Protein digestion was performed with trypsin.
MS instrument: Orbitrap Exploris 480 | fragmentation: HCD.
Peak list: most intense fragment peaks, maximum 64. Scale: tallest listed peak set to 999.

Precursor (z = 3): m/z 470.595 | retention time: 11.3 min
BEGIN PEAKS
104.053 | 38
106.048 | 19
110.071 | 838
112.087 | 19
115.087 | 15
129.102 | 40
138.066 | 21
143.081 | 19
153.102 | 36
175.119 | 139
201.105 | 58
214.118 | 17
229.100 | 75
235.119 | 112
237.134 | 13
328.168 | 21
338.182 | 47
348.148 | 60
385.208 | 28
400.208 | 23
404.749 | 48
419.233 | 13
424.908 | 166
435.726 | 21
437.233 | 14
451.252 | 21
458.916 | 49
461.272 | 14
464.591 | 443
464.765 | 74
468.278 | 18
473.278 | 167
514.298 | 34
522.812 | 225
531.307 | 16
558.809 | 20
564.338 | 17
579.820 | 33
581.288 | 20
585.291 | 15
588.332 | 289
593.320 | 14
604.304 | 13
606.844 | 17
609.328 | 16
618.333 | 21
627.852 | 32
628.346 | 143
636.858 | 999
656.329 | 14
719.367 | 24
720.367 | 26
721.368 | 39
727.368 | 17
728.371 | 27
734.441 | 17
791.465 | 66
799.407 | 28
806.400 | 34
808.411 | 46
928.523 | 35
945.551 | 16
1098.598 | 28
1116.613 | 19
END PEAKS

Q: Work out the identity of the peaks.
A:
- y1, 175.119
- y3, 468.278
- y7^2, 404.749
- y8, 945.551
- y8^2, 473.278
- y9^2, 522.812
- y10^2, 588.332
- y11^2, 636.858
- y11^3, 424.908
- b2, 235.119
- b11^2, 618.333
- y3-17, 451.252
- y4-17, 564.338
- y6-17, 734.441
- y7-17, 791.465
- y8-17, 928.523
- y8-17^2, 464.765
- y9-17^2, 514.298
- y10-17^2, 579.820
- y11-17^2, 628.346
- b3-18, 348.148
- b11-18^2, 609.328
- precursor-18^3, 464.591
- internal-PM-28, 201.105
- internal-PM, 229.100
- internal-VH, 237.134
- internal-PMV, 328.168
- Imm-M, 104.053
- Imm-H, 110.071
- Imm-R-17, 112.087

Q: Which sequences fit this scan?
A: {"HPMVHGGLLHRR": "99%"}